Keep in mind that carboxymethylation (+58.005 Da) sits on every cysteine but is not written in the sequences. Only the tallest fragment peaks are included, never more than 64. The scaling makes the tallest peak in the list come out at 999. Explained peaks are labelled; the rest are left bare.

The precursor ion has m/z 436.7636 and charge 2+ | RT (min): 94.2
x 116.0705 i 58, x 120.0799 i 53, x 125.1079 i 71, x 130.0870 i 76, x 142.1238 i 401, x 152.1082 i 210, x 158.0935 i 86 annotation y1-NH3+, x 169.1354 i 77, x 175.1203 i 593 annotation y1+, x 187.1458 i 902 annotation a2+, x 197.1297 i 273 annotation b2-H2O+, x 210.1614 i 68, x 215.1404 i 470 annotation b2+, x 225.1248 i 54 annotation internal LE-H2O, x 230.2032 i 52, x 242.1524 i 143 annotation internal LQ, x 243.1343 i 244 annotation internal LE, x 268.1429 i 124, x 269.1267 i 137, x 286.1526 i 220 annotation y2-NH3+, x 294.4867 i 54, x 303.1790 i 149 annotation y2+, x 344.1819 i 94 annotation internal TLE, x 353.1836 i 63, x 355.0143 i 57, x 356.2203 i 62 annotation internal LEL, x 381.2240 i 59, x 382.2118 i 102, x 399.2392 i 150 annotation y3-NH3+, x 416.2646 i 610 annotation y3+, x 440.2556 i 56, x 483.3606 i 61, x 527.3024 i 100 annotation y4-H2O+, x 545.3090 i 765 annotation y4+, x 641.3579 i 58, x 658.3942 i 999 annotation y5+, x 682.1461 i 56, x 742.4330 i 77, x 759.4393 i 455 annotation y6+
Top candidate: LTLELQR
Posterior probability: 0.99
Modified residues: none; Calculated mass: 871.5127 Da; Precursor error: -0.1 ppm; Matched intensity: 76%; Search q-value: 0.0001; Taxon: Homo sapiens; Observed mass: 871.513 Da; Order not fixed by the main ion series: none

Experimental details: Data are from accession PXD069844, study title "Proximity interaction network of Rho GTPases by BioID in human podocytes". Species sampled: Homo sapiens. Enzyme: trypsin. MS/MS acquired on Orbitrap Fusion.